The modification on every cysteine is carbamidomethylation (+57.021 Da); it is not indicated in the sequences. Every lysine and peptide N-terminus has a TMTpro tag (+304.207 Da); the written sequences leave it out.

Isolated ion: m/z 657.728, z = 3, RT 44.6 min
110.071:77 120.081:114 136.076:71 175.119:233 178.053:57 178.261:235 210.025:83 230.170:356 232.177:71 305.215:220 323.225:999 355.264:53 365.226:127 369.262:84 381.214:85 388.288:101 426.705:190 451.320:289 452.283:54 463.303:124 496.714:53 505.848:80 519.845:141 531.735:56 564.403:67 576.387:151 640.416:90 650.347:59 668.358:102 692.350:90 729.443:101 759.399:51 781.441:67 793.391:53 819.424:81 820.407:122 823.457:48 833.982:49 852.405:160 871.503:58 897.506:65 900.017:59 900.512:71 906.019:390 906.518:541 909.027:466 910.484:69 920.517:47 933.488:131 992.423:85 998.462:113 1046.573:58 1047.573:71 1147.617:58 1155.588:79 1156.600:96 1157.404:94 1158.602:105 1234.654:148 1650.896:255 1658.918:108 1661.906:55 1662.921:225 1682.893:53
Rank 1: KSTILQQQFNR 99%
Explained intensity: 21%
Cleavages seen: 7 of 10
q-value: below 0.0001
Source protein: Talin 2 (Tln2, A0A1L1SQ51)
Species: Mus musculus
Order not fixed by the main ion series: Q7-N10
Assignments:
mz,ion
175.119,y1
692.350,y5
820.407,y6
933.488,y7
1046.573,y8
1147.617,y9
1234.654,y10
369.262,b1²⁺
463.303,b3²⁺
519.845,b4²⁺
576.387,b5²⁺
640.416,b6²⁺
120.081,immonium F
305.215,tag ion
1047.573,y8+i

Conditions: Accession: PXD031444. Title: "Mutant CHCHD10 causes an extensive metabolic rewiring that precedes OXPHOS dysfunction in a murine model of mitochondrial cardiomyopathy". Derived from Mus musculus. Recorded for this sample: material: heart. The protein sample was treated with trypsin for digestion. MS instrument: Orbitrap Fusion Lumos | fragmentation: HCD.